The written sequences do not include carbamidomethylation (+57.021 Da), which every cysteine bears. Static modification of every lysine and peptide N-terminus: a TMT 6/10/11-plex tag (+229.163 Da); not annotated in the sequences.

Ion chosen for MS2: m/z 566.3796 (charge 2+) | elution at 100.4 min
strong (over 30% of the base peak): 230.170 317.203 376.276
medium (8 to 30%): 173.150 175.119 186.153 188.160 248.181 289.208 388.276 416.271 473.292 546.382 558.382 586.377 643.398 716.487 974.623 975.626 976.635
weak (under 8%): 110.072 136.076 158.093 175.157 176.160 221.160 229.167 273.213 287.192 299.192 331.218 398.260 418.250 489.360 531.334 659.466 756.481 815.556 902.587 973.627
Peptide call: SVGLGIK
Est. probability: 0.99
Competing matches: n/a
Modified residues: only the fixed ones
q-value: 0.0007
Residues the ladder does not order: none
What each peak is: 230.170 = tag ion | 289.208 = a1 | 317.203 = b1 | 376.276 = y1 | 388.276 = a2 | 398.260 = b2-H2O | 416.271 = b2 | 473.292 = b3 | 489.360 = y2 | 546.382 = y3 | 558.382 = a4 | 586.377 = b4 | 643.398 = b5 | 659.466 = y4 | 716.487 = y5 | 756.481 = b6 | 815.556 = y6

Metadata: Organism: Emiliania huxleyi. The digesting enzyme was trypsin. Instrument: Q Exactive HF, HCD.